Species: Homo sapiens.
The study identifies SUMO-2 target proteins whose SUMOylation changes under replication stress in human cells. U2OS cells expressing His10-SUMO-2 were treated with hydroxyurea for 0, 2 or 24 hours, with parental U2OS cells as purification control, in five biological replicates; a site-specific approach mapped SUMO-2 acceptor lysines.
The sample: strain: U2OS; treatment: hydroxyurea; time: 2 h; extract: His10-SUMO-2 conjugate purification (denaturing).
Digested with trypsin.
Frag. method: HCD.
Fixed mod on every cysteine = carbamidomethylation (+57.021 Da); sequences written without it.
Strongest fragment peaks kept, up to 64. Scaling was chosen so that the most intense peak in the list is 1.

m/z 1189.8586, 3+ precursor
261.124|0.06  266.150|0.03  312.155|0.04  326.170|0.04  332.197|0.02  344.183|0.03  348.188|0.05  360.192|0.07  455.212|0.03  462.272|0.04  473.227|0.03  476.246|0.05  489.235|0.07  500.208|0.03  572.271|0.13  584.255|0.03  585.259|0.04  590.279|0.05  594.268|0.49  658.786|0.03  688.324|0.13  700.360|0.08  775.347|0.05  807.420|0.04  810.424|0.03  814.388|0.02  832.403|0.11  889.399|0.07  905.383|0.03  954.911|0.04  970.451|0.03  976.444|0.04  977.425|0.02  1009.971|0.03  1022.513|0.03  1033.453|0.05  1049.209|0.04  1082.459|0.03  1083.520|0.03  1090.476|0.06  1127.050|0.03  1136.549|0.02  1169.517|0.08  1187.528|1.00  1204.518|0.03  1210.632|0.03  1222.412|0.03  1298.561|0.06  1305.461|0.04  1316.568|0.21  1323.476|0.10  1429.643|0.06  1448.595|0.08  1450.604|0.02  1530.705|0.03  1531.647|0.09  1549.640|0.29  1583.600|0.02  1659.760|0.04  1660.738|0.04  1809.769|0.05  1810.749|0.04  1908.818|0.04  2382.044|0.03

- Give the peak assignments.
  348.188	y4
476.246	y6
688.324	y8
775.347	y9
889.399	y11
976.444	y12
1033.453	y13
1090.476	y14
1187.528	y15
594.268	y15++
1316.568	y16
658.786	y16++
1429.643	y17
1530.705	y18
1659.760	y19
1009.971	y22++
810.424	b7
970.451	b8
1204.518	b10
1448.595	b12
1549.640	b13
1809.769	b15
1908.818	b16
1169.517	y15-H2O
585.259	y15-H2O++
1298.561	y16-H2O
1531.647	b13-H2O
261.124	internal PY
326.170	internal PLD
344.183	internal ETL
360.192	internal PYV
455.212	internal PLDE
473.227	internal ETLE
489.235	internal PYVE
584.255	internal PLDEE
590.279	internal PYVET

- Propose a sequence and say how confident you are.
  LIPLDEECSM[+15.9949]DETPYVETLEPGGSGGSPDGAGGSK (almost certain)

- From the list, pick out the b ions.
  b7, b8, b10, b12, b13, b15 and b16.